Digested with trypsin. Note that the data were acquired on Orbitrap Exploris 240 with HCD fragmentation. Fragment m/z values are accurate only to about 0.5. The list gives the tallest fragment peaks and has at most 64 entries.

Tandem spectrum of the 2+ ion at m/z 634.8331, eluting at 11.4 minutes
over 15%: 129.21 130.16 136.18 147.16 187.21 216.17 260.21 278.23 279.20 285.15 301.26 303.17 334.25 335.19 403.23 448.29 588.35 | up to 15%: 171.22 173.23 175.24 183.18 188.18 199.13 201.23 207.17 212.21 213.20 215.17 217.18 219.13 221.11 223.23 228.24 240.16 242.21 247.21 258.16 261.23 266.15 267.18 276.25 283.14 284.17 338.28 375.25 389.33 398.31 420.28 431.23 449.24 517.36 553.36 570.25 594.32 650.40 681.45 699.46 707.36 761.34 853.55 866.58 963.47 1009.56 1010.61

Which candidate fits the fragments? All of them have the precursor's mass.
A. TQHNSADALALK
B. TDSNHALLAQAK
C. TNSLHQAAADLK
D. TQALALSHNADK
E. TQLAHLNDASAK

Selected: C, TNSLHQAAADLK. The matched b and y ions number 3 for A, 2 for B, 11 for C, 2 for D and 3 for E.

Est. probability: 99%
Labelled peaks: 260.21 -> y2 | 147.16 -> y1 | 129.21 -> y1-18 | 303.17 -> b3 | 285.15 -> b3-18 | 216.17 -> b2 | 588.35 -> y6 | 553.36 -> b5 | 1009.56 -> b10 | 242.21 -> y2-18 | 853.55 -> y8 | 199.13 -> b2-17 | 681.45 -> b6 | 398.31 -> b4-18 | 1010.61 -> b10 isotope | 375.25 -> y3 | 866.58 -> a9 | 517.36 -> y5